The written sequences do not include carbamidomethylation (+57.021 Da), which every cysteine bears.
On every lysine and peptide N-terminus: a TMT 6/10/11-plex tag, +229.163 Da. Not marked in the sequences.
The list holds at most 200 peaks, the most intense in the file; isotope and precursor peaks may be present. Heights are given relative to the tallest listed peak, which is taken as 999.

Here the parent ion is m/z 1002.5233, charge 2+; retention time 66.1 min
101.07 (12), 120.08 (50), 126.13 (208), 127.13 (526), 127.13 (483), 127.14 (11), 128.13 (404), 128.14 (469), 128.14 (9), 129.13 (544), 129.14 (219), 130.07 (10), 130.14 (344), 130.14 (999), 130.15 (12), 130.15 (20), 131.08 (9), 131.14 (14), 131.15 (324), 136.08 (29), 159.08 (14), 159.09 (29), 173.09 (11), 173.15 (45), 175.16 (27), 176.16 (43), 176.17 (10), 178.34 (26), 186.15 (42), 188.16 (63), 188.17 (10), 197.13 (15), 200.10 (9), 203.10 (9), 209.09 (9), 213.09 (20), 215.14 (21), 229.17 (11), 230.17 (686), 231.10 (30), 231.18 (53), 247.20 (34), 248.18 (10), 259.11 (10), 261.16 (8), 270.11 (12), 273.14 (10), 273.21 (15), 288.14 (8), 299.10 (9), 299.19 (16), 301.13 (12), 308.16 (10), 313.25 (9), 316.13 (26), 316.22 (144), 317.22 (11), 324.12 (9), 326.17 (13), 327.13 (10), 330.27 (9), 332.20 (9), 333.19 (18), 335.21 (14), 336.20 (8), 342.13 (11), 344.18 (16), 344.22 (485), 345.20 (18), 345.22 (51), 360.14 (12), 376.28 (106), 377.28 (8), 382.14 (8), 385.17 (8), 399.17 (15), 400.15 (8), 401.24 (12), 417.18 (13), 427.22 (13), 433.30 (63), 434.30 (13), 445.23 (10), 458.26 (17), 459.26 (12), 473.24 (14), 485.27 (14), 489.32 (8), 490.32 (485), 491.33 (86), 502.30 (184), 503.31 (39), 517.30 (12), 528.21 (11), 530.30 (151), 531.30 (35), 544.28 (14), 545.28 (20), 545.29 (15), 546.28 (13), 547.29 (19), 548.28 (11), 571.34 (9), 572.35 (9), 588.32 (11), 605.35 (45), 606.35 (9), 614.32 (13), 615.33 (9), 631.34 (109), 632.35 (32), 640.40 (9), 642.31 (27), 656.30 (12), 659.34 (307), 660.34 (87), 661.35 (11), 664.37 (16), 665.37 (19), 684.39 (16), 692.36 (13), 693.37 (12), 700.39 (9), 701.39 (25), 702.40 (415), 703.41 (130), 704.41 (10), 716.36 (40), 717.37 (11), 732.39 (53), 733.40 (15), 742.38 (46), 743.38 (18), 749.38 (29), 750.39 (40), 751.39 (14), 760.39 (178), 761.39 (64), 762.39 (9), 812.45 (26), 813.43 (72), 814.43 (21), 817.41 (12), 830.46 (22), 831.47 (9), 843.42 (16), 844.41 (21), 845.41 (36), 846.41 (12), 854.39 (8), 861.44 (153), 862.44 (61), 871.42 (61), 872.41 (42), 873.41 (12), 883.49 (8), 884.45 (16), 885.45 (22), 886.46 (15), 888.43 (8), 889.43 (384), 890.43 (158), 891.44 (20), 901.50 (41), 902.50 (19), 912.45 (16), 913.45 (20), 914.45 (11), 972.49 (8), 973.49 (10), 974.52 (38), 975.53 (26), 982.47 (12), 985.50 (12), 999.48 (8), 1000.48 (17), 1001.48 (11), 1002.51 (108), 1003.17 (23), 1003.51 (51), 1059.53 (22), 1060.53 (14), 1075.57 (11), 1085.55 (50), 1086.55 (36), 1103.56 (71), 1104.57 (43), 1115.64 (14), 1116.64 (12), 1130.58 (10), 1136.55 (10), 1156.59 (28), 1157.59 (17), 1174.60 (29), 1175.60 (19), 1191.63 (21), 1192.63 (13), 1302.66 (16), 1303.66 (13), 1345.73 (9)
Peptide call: NWETEITAQPDGGK
Est. probability: 0.99
Modified residues: only the fixed ones; Elemental formula: C82[13C]8H140N20[15N]2O29; Calculated monoisotopic mass: 2003.0366 Da; Precursor error: -2.3 ppm; Share of listed intensity explained: 86%; Bonds covered: 12 of 13; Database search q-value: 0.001; Protein: Tetranectin (CLEC3B, P05452); Location: 156-169; Species: Homo sapiens; Precursor neutral mass: 2003.032 Da; Residues the ladder does not order: I6-T7
Identified fragments: 130.14 reporter | 230.17 cleaved tag | 129.13 reporter | 127.13 reporter | 344.22 b1 | 490.32 y3 | 127.13 reporter | 128.14 reporter | 702.40 y5 | 128.13 reporter | 889.43 b5 | 130.14 reporter | 131.15 reporter | 659.34 b3 | 129.14 reporter | 126.13 reporter | 502.30 a2 | 760.39 b4 | 890.43 b5 isotope | 861.44 a5 | 530.30 b2 | 316.22 a1 | 703.41 y5 isotope | 631.34 a3 | 376.28 y1 | 660.34 b3 isotope | 491.33 y3 isotope | 813.43 y6-NH3 | 1103.56 b7 | 761.39 b4 isotope | 433.30 y2 | 871.42 b5-H2O | 862.44 a5 isotope | 732.39 a4 | 231.18 cleaved tag isotope | 345.22 b1 isotope | 1085.55 b7-H2O | 742.38 b4-H2O | 605.35 y4 | 1104.57 b7 isotope | 872.41 b5-NH3 | 901.50 y7 | 503.31 a2 isotope | 1086.55 b7-H2O isotope | 531.30 b2 isotope | 632.35 a3 isotope | 231.10 int ET | 1174.60 b8 | 159.09 imm. W | 1156.59 b8-H2O | 642.31 b3-NH3 | 812.45 y6-H2O | 316.13 int WE | 830.46 y6 | 215.14 int IT | 213.09 int PD | 130.15 reporter | 891.44 b5 2nd isotope | 1175.60 b8 isotope | 902.50 y7 isotope | 743.38 b4-H2O isotope | 1157.59 b8-H2O isotope | 684.39 y5-H2O | 1302.66 b9 | 664.37 y11-H2O^2+ | 344.18 int TEI | 733.40 a4 isotope | 399.17 int WET-H2O | 197.13 int IT-H2O | 131.14 reporter | 1115.64 y9 | 417.18 int WET | 1303.66 b9 isotope | 326.17 int TEI-H2O | 434.30 y2 isotope | 1116.64 y9 isotope | 101.07 imm. Q | 360.14 int ETE | 270.11 int PDG | 130.15 reporter | 873.41 b5-NH3 isotope | 317.22 a1 isotope | 342.13 int ETE-H2O | 1075.57 a7 | 127.14 reporter | 173.09 int TA | 661.35 b3 2nd isotope | 588.32 y4-NH3 | 327.13 int PDGG | 704.41 y5 2nd isotope | 445.23 int TEIT | 128.14 reporter | 762.39 b4 2nd isotope | 1345.73 y11 | 203.10 int ET-CO | 831.47 y6 isotope | 200.10 int AQ | 606.35 y4 isotope | 288.14 int WE-CO | 377.28 y1 isotope | 883.49 y7-H2O

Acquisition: Species in the dataset: Homo sapiens and Rattus norvegicus. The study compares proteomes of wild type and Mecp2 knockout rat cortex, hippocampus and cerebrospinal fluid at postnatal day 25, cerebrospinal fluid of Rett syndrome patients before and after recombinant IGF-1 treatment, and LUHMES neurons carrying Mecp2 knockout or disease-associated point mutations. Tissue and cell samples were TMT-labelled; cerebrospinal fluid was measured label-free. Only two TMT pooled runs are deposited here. Proteins were digested with trypsin. Peptides were fragmented with HCD and the spectra were recorded on Orbitrap Fusion Lumos.